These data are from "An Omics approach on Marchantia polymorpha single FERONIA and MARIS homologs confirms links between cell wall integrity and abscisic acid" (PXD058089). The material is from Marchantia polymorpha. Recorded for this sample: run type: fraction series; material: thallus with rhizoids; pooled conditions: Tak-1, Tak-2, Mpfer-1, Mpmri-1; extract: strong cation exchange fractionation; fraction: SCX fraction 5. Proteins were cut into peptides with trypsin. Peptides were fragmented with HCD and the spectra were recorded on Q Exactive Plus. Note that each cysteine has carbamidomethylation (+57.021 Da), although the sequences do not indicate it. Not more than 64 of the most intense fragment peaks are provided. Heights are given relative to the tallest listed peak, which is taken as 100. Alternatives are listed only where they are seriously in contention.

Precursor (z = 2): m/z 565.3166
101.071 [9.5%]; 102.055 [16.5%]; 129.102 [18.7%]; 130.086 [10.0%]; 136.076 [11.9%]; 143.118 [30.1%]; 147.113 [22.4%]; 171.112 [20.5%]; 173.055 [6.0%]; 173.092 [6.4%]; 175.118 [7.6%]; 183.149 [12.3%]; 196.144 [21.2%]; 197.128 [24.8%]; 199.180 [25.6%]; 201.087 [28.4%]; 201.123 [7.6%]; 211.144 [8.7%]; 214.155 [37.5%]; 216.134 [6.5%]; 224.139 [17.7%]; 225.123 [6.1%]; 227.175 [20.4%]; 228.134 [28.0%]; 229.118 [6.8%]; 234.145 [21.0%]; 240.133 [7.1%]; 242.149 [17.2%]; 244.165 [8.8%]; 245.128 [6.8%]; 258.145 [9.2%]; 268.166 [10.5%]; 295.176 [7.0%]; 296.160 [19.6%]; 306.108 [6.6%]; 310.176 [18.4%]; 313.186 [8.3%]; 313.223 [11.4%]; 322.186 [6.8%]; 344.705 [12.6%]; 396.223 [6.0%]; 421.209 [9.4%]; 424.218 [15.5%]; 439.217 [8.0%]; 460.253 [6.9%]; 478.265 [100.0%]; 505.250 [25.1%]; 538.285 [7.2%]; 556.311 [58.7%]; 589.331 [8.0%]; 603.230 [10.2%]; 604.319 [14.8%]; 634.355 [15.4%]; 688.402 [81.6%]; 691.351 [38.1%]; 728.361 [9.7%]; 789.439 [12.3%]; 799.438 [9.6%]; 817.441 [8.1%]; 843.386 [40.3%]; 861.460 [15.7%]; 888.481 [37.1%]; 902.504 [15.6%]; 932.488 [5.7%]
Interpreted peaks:
- 101.07: a1
- 102.06: imm(E)
- 129.10: y1-H2O
- 130.09: y1-NH3
- 147.11: y1
- 173.09: int AE-CO
- 183.15: int PL-CO
- 201.09: int AE
- 211.14: int PL
- 214.16: a2
- 216.13: y2-H2O
- 224.14: b2-H2O
- 225.12: b2-NH3
- 234.15: y2
- 242.15: b2
- 245.13: int PF
- 295.18: b3-H2O
- 296.16: b3-NH3
- 313.19: b3
- 344.71: y6^2
- 424.22: b4-H2O
- 460.25: y4-H2O
- 478.27: y4
- 556.31: parent-H2O^2
- 634.36: b6-H2O
- 688.40: y6
- 799.44: y7-H2O
- 817.44: y7
- 888.48: y8
Top candidate: QLAEPLPFSK
Confidence in the match: 99%
Could also be: none found
Formula: C53H84N12O15
Theoretical neutral mass: 1128.6179 Da
Explained intensity: 55%
Bonds covered: 6 of 9
Measured neutral mass: 1128.619 Da
Stretches of unproven order: Q1-L2, P5-L6, P7-F8